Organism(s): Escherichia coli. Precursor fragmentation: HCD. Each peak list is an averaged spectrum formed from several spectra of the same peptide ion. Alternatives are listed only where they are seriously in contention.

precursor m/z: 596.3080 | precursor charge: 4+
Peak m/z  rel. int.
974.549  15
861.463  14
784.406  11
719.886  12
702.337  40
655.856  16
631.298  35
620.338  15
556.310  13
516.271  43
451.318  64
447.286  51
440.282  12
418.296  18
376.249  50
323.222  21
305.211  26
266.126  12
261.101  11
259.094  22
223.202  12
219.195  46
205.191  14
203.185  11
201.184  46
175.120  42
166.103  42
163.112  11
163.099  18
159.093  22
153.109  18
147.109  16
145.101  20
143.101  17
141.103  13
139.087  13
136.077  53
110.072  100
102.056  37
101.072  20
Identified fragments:
y1: 175.120
y4: 516.271
y5: 631.298
y6: 702.337
b1: 376.249
b2: 447.286
b6: 861.463
b7: 974.549
b8++: 556.310
b9++: 620.338
b10++: 655.856
b11++: 719.886
b12++: 784.406
internal HQ: 266.126
imm Q: 101.072
imm E: 102.056
imm H: 110.072
intact tag: 305.211
Suggested sequence: (+304.21)-AAIDN(+0.98)AIHQAQELAN(+0.98)GFHR [0.99]
Elemental formula: C96[13C]7H160N31[15N]O33; Monoisotopic mass: 2381.2031 Da; Explained intensity: 51%; Backbone bonds with an ion: 13 of 18; Protein: Uncharacterized protein YggE (yggE, P0ADS6); Species: Escherichia coli; Residues the ladder does not order: I3-A6, G16-H18